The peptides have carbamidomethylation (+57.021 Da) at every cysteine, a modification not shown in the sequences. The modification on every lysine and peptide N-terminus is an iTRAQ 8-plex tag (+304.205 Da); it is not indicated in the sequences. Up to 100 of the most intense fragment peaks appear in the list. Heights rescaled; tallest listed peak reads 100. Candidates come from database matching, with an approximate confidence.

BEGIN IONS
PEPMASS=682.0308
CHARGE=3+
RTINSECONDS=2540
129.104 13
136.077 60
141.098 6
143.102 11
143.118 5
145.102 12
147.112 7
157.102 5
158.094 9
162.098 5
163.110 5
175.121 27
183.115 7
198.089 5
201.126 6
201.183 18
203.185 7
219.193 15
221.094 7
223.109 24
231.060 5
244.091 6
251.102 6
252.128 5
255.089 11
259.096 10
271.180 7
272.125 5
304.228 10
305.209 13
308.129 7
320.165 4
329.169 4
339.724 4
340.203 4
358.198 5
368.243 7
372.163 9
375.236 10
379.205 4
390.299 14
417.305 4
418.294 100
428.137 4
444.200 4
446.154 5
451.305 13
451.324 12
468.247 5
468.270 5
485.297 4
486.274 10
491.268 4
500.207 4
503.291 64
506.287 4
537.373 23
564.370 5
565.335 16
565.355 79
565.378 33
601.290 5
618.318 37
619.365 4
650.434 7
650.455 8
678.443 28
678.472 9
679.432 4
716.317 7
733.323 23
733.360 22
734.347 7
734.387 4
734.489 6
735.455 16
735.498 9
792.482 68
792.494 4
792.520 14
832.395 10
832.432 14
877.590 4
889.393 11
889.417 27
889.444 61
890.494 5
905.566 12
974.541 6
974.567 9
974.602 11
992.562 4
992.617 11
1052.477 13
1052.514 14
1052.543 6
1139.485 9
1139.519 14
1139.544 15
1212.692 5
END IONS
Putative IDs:
1) LFIGGLSYGVDDQSLR (99%)
Mods: only the fixed ones; Monoisotopic mass: 2043.0944 Da; Precursor error: -11.6 ppm; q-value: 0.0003; Observed mass: 2043.071 Da
Ions assigned: 175.12 = y1, 375.24 = y3, 503.29 = y4, 618.32 = y5, 733.36 = y6, 832.43 = y7, 889.44 = y8, 1052.51 = y9, 1139.54 = y10, 418.29 = b1, 565.36 = b2, 678.44 = b3, 792.49 = b5, 905.57 = b6, 992.62 = b7, 1212.69 = b9, 158.09 = y1-NH3, 271.18 = y2-NH3, 486.27 = y4-NH3, 601.29 = y5-NH3, 716.32 = y6-NH3, 974.60 = b7-H2O, 390.30 = a1, 537.37 = a2, 650.46 = a3, 183.12 = int(LS-H2O), 201.13 = int(LS), 221.09 = int(YG), 223.11 = int(SY-CO), 231.06 = int(DD), 244.09 = int(DQ), 251.10 = int(SY), 272.13 = int(GVD), 446.15 = int(DDQS), 136.08 = immonium Y

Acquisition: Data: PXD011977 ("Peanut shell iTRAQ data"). Material from Arachis hypogaea was analysed. Sample details: run type: fraction series; material: shell; extract: high-pH reversed-phase peptide fraction; itraq channels: mixed treatment conditions. The digesting enzyme was trypsin. For these measurements the instrument was TripleTOF 5600.